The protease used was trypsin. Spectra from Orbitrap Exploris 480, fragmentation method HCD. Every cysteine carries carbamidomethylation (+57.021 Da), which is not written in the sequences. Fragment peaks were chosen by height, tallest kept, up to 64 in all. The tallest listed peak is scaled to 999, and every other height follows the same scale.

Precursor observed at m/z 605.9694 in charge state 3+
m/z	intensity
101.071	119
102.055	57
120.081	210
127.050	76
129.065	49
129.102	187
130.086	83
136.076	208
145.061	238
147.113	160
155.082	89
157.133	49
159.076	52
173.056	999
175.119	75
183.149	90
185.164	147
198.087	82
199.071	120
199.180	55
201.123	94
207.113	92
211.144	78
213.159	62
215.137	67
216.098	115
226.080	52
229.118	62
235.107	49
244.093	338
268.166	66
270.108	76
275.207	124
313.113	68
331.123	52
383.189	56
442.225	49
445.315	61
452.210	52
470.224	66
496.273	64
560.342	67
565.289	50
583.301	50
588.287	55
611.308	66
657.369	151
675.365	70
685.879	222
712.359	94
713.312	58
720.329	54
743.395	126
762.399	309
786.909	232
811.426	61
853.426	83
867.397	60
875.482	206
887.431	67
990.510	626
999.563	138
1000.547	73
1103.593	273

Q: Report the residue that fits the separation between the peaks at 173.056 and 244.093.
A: Peak-to-peak difference 71.037; matches alanine (A), residue mass 71.037.

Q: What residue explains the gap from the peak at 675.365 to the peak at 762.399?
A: Difference 87.034, in line with serine (S) (residue mass 87.032).

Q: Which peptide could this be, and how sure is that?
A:
- DGASDGPLLDLSDDAVKK (0.99)

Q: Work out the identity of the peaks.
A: 101.071 GA-CO internal, 129.065 GA internal, 129.102 y1-H2O, 130.086 y1-NH3, 145.061 a2, 147.113 y1, 155.082 GP internal, 159.076 AS internal, 173.056 b2, 183.149 PL-CO internal, 201.123 LS internal, 211.144 PL internal, 216.098 a3, 226.080 b3-H2O, 229.118 LD internal, 244.093 b3, 268.166 GPL internal, 270.108 DGP internal, 275.207 y2, 313.113 b4-H2O, 331.123 b4, 445.315 y4, 560.342 y5, 657.369 y12^2, 675.365 y6, 685.879 y13^2, 713.312 b8, 743.395 y14^2, 762.399 y7, 786.909 y15^2, 875.482 y8, 990.510 y9, 1103.593 y10

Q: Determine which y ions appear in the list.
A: y1, y2, y4, y5, y6, y7, y8, y9, y10, y12, y13, y14 and y15.

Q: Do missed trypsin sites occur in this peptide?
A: Yes: after K17 (1 in all).

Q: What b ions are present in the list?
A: b2, b3, b4 and b8.